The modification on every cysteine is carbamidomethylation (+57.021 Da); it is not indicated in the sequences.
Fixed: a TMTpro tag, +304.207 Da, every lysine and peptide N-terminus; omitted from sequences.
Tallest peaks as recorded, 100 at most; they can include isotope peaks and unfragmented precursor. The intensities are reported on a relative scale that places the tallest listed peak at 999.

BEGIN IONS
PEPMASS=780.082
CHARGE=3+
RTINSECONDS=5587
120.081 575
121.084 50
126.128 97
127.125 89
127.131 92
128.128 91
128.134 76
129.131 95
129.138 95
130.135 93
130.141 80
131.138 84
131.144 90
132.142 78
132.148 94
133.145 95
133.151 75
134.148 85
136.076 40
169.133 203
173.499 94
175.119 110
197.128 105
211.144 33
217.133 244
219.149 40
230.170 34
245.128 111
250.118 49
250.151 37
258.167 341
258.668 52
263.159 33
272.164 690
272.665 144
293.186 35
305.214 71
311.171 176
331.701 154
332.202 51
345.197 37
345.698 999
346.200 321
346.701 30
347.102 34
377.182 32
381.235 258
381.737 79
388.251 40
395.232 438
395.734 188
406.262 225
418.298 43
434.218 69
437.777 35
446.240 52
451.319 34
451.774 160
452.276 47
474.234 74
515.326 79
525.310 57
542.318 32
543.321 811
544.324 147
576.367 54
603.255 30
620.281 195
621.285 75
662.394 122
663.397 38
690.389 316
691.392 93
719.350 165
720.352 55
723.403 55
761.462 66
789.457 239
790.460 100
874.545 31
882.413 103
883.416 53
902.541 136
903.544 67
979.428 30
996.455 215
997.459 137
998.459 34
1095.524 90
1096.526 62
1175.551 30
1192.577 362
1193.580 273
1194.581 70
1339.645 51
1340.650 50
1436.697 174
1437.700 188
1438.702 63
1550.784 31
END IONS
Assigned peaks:
  175.119 y1 +R
  434.218 y3 +CV
  620.281 y5 +GE
  719.350 y6 +V
  882.413 y7 +Y
  996.455 y8 +N
  1095.524 y9 +V
  1192.577 y10 +P
  1339.645 y11 +F
  1436.697 y12 +P
  406.262 b1 +T
  543.321 b2 +H
  272.164 b2 2+
  690.389 b3 +F
  345.698 b3 2+
  789.457 b4 +V
  395.232 b4 2+
  902.541 b5 +L
  451.774 b5 2+
  603.255 y5-NH3
  979.428 y8-NH3
  1175.551 y10-NH3
  525.310 b2-H2O
  263.159 b2-H2O 2+
  515.326 a2
  662.394 a3
  761.462 a4
  874.545 a5
  169.133 int. PV-CO
  197.128 int. PV
  211.144 int. LP
  217.133 int. PF-CO
  245.128 int. PF
  311.171 int. PVN
  347.102 int. GEC
  377.182 int. VNY
  474.234 int. PVNY
  120.081 imm. F
  136.076 imm. Y
  305.214 intact tag
  126.128 reporter
  127.125 reporter
  127.131 reporter
  128.128 reporter
  128.134 reporter
  129.131 reporter
  129.138 reporter
  130.135 reporter
  130.141 reporter
  131.138 reporter
  131.144 reporter
  132.142 reporter
  132.148 reporter
  133.145 reporter
  133.151 reporter
  134.148 reporter
  121.084 imm. F 13C
  272.665 b2 2+ 13C
  346.200 b3 2+ 13C
  346.701 b3 2+ 13C2
  395.734 b4 2+ 13C
  452.276 b5 2+ 13C
  544.324 b2 13C
  621.285 y5 13C
  663.397 a3 13C
  691.392 b3 13C
  720.352 y6 13C
  790.460 b4 13C
  883.416 y7 13C
  903.544 b5 13C
  997.459 y8 13C
  998.459 y8 13C2
  1096.526 y9 13C
  1193.580 y10 13C
  1194.581 y10 13C2
  1340.650 y11 13C
  1437.700 y12 13C
  1438.702 y12 13C2
Likeliest peptide: THFVLPFPVNYVGECVR
Est. probability: 99%
Modifications: only the fixed ones | Molecular formula: C103[13C]7H165N25[15N]2O27S | Calculated monoisotopic mass: 2337.2264 Da | Matched intensity: 87% | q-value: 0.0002 | Source protein: Presequence protease, mitochondrial (Pitrm1, A0A0G2K6D5) | Precursor neutral mass: 2337.224 Da

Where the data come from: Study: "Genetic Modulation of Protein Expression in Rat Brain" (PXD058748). The material is from Rattus norvegicus. The proteins were cleaved with trypsin. MS/MS on Orbitrap Fusion, fragmentation by HCD.